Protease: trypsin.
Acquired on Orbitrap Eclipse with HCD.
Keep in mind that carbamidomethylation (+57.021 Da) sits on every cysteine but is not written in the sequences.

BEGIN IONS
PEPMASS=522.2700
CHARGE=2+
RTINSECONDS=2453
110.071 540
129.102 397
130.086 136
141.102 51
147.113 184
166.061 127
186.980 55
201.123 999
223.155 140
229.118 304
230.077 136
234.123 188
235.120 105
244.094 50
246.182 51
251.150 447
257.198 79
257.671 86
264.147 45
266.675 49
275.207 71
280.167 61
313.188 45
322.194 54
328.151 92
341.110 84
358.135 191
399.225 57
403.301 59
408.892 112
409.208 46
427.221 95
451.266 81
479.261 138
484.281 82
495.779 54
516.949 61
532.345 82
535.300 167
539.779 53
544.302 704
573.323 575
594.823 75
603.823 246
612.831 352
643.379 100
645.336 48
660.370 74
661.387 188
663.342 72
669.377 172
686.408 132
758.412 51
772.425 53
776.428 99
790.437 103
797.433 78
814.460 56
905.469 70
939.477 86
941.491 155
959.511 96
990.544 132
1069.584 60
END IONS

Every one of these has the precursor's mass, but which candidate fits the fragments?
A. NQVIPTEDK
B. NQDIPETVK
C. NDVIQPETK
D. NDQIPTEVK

D, i.e. NDQIPTEVK. Matching the b and y ions to the spectrum gives 1 for A, 5 for B, 3 for C and 7 for D.

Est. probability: 99%
Annotated peaks: y1-H2O+ (129.102), y1-NH3+ (130.086), y1+ (147.113), b2+ (230.077), y2+ (246.182), b3-NH3+ (341.110), b3+ (358.135), y7-NH3++ (399.225), y5+ (573.323), y6-NH3+ (669.377), y6+ (686.408), y7-NH3+ (797.433), y7+ (814.460)
Another precursor seems to contribute: DLLHPSLEEEKKK [z=3] - b2+ (229.118), y2+ (275.207), y3+ (403.301), b4+ (479.261), y4+ (532.345), y5+ (661.387), b6+ (663.342), b7+ (776.428), b8+ (905.469), y8+ (990.544)